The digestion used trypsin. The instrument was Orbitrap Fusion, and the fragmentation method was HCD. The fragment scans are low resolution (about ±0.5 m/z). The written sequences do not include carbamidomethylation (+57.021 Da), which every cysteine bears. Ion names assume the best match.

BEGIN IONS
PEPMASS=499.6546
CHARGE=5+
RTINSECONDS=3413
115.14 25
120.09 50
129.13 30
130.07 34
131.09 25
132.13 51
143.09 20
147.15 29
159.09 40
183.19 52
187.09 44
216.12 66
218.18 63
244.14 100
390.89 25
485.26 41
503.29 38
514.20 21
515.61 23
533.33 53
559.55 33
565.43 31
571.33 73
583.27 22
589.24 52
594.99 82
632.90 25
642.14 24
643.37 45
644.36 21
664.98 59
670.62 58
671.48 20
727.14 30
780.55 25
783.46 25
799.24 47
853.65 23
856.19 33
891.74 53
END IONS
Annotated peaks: y1 at 147.15, y2 at 218.18, y6 at 643.37, y7^2 at 390.89, y11^2 at 642.14, y12^2 at 670.62, y13^2 at 727.14, y14^3 at 514.20, y15^2 at 799.24, y15^3 at 533.33, y16^2 at 856.19, y16^3 at 571.33, y17^2 at 891.74, y17^3 at 594.99, y19^3 at 664.98, b2 at 244.14, b5 at 503.29, b23^3 at 783.46, y1-H2O at 129.13, a2 at 216.12, y13^3 or b5-H2O at 485.26, y7 or b16-H2O^2 at 780.55, imm(W) at 159.09, y6 M+1 at 644.36
Candidate peptides:
1) GWSATPIANGSLGHDIHHPRGDAK: near certain
Theoretical neutral mass: 2493.2262 Da
Precursor error: +4.2 ppm
Explained intensity: 67%
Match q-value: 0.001